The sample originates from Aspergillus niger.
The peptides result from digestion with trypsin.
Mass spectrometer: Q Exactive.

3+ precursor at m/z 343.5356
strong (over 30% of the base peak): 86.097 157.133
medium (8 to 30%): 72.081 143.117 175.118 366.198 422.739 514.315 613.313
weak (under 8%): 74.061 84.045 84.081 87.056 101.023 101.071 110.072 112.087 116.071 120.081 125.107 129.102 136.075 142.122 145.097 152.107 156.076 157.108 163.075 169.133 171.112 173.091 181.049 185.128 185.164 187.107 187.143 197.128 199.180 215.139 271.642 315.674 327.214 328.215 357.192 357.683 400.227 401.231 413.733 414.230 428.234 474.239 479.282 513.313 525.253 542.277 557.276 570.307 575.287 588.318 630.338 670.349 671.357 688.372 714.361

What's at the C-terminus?
R, that is, arginine.

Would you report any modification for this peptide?
No modifications to list.

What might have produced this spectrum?
ALLTANNRR - firm

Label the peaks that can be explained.
74.06: immonium T, 86.10: immonium L/I, 87.06: immonium N, 112.09: immonium R-NH3, 145.10: int. TA-CO, 157.11: y1-H2O, 157.13: a2, 173.09: int. TA, 175.12: y1, 185.13: b2, 187.14: int. LT-CO, 197.13: int. LT-H2O, 215.14: int. LT, 271.64: y4-NH3++, 315.67: y5++, 357.19: y6-H2O++, 357.68: y6-NH3++, 366.20: y6++, 413.73: y7-H2O++, 414.23: y7-NH3++, 422.74: y7++, 428.23: y3-NH3, 479.28: y8++, 542.28: y4-NH3, 613.31: y5-NH3, 630.34: y5, 714.36: y6-NH3

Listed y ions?
y1, y5, y6, y7 and y8.

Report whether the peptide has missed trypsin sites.
1, on the C-terminal side of R8.

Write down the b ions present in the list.
b2.

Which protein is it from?
Glucoamylase (GLAA, P69328), residues 445 to 453 (shared; other genes: 6).